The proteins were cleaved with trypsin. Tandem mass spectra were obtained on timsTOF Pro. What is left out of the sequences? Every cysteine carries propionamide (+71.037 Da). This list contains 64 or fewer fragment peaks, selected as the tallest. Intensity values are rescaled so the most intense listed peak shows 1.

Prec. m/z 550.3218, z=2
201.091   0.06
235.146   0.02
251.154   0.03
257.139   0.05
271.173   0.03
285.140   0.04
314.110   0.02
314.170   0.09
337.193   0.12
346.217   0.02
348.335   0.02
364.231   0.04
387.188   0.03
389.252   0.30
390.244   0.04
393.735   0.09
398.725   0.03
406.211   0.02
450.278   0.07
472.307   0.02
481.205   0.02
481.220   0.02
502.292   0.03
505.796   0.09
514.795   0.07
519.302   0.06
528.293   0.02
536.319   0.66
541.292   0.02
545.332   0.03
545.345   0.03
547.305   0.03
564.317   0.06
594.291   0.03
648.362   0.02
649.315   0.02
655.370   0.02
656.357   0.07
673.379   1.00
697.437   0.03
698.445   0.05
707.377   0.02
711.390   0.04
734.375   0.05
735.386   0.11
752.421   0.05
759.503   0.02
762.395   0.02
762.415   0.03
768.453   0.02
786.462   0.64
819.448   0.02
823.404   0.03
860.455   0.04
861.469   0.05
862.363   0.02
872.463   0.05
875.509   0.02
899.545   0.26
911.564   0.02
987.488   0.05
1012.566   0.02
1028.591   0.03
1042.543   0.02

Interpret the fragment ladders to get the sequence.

The precursor ion at m/z 550.3218 carries charge 2+, so its neutral mass is 1098.629 Da.

y ions read from the C-terminal end; the starting point is water plus a proton (19.018):
y 389.252: +370.234 = a stretch that the mass alone does not identify
y 536.319: +147.067 = F
y 673.379: +137.060 = H
y 786.462: +113.083 = L/I
y 899.545: +113.083 = L/I
y 1028.591: +129.046 = E
Step from the final y ion to the whole peptide (MH+): 71.05 = A

From a start of one proton (1.007), the b ions read from the N-terminal end:
b2 201.091: +200.084 = a gap (could be A + E, in either order)
b3 314.170: +113.079 = L/I
b5 564.317: +250.147 = a gap (could be H + L/I, in either order)
b6 711.390: +147.073 = F
What is left from the last b ion to MH+ less water: 370.24 = a stretch that the mass alone does not identify

Partial sequence: AELLHF<370.234>. L = Leu or Ile.

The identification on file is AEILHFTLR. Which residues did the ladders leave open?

TLR accounts for the 370.234 gap (calc. 370.233).
Whole peptide: calculated 1098.619 Da, measured 1098.629.

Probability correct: 99%
Assigned peaks:
389.252 y3
536.319 y4
673.379 y5
337.193 y5(2+)
786.462 y6
393.735 y6(2+)
899.545 y7
450.278 y7(2+)
1028.591 y8
514.795 y8(2+)
201.091 b2
314.170 b3
564.317 b5
711.390 b6
271.173 y2-NH3
655.370 y5-H2O
656.357 y5-NH3
768.453 y6-H2O
505.796 y8-H2O(2+)